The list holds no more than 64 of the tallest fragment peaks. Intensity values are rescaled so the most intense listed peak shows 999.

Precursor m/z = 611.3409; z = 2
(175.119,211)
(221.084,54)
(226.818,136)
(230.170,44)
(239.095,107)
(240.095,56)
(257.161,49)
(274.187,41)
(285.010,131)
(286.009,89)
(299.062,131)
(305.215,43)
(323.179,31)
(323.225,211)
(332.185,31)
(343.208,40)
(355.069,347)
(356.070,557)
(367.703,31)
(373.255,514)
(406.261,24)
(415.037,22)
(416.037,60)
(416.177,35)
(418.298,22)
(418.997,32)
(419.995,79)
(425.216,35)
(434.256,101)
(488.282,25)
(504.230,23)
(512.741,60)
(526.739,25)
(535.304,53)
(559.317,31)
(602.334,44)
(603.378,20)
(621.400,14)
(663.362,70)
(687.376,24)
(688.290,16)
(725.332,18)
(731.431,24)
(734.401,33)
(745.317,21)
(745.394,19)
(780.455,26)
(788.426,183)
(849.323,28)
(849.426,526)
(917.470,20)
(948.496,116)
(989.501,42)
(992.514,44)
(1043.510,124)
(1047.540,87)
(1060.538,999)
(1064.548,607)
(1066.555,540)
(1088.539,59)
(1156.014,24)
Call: (+304.21)-ETQADVVR
Assignment confidence: confident
Mods: a TMTpro tag on the N-terminus
Monoisotopic mass: 1220.6686 Da
Precursor mass error: -1.1 ppm
Intensity explained: 29%
Organism: Bdellovibrio bacteriovorus
Precursor neutral mass: 1220.667 Da
Annotation:
y(1) 175.119
y(2) 274.187
y(3) 373.255
y(4) 488.282
y(5) 559.317
y(6) 687.376
y(7) 788.426
b(1) 434.256
b(2) 535.304
b(3) 663.362
b(4) 734.401
b(5) 849.426
b(6) 948.496
y(2)-NH3 257.161
a(1) 406.261
parent-H2O++ 602.334
TQAD internal 416.177
whole tag 305.215

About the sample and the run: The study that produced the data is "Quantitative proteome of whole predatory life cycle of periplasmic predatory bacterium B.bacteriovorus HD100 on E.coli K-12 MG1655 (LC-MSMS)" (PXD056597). The material is from Bdellovibrio bacteriovorus HD100. Sample conditions: strain: HD100 and K-12 MG1655; material: cell pellet; genotype: wild type; medium: Ca/HEPES buffer. Protease: trypsin. Acquired on Orbitrap Fusion Lumos.